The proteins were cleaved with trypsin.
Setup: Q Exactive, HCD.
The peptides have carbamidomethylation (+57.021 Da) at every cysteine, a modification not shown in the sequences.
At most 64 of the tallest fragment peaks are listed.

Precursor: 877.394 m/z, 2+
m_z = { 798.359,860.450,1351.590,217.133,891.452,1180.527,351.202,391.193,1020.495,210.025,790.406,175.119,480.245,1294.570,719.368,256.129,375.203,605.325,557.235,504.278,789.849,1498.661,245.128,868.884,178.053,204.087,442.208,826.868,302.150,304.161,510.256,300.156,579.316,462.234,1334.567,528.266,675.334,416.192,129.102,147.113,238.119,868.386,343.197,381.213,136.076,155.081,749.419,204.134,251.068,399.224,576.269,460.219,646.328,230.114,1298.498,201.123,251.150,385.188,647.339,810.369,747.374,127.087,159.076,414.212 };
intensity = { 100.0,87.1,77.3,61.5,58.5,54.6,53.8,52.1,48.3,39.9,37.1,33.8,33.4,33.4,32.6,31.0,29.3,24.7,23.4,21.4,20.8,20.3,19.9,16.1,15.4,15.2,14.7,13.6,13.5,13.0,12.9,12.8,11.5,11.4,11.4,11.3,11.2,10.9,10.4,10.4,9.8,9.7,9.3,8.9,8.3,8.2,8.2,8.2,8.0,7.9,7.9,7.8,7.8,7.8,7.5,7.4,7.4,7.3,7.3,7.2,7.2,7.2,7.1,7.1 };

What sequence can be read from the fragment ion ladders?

From precursor m/z 877.394 and charge 2+, the neutral mass comes to 1752.773 Da.

y series | from C-terminus | start H2O + H+ (19.018):
y1 175.119: +156.101 = R
y2 304.161: +129.042 = E
y3 391.193: +87.032 = S
y4 504.278: +113.085 = L/I
y5 605.325: +101.047 = T
y6 719.368: +114.043 = N
y7 790.406: +71.038 = A
y8 891.452: +101.046 = T
y9 1020.495: +129.043 = E
y10 1180.527: +160.032 = C(+57.02)
y11 1294.570: +114.043 = N
y12 1351.590: +57.020 = G
y13 1498.661: +147.071 = F
Last y ion to MH+: 255.12 = a gap, not read here

b series | from N-terminus | start H+ (1.007):
b2 159.076: +158.069 = a mass that would fit A + S, or G + T
b3 256.129: +97.053 = P
b5 460.219: +204.090 = a mass that would fit F + G

These singly charged ions give only part of the sequence: <gap 158.069>PFGNCETANTLSER. Mass does not tell L from I, so L stands for either.

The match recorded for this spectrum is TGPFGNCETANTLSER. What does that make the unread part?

Gap 158.069 -> TG (158.069)
Its calculated mass is 1752.774 Da, and the precursor gives 1752.773.

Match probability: 99%
Fragment annotation:
| m/z | ion |
|---|---|
| 798.359 | y14²⁺ |
| 1351.590 | y12 |
| 217.133 | int. PF-CO |
| 891.452 | y8 |
| 1180.527 | y10 |
| 391.193 | y3 |
| 1020.495 | y9 |
| 790.406 | y7 |
| 175.119 | y1 |
| 1294.570 | y11 |
| 719.368 | y6 |
| 256.129 | b3 |
| 605.325 | y5 |
| 557.235 | b6-NH3 |
| 504.278 | y4 |
| 789.849 | y14-NH3²⁺ |
| 1498.661 | y13 |
| 245.128 | int. PF |
| 868.884 | parent-NH3²⁺ |
| 442.208 | b5-H2O |
| 826.868 | y15²⁺ |
| 302.150 | int. GPF |
| 304.161 | y2 |
| 1334.567 | y12-NH3 |
| 416.192 | int. PFGN |
| 238.119 | b3-H2O |
| 868.386 | parent-H2O²⁺ |
| 155.081 | int. GP |
| 460.219 | b5 |
| 201.123 | int. LS |
| 385.188 | b4-H2O |
| 127.087 | int. GP-CO |
| 159.076 | b2 |